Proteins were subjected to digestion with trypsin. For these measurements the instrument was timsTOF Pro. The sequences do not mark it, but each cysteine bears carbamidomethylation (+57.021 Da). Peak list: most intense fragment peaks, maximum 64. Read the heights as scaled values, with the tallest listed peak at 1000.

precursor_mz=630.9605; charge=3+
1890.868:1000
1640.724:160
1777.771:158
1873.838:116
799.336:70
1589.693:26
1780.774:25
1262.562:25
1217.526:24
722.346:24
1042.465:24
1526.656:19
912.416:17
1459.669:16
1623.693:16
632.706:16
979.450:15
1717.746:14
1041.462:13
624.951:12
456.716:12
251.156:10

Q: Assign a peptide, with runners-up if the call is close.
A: LHNDELQEIDDHEQR
Match confidence: high, 99%

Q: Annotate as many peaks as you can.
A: 456.72 y7^2, 624.95 precursor-H2O^3, 722.35 b6, 799.34 y6, 912.42 y7, 979.45 b8, 1041.46 y8, 1459.67 b12, 1526.66 y12, 1623.69 y13-NH3, 1640.72 y13, 1777.77 y14, 1890.87 precursor

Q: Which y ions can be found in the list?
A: y6, y7, y8, y12, y13 and y14.

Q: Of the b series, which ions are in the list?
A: b6, b8 and b12.

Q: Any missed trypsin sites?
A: It has none.

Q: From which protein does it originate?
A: Carbonic anhydrase (L915_03927, W2HC14), residues 161 to 175 (other genes whose proteins hold it: 2).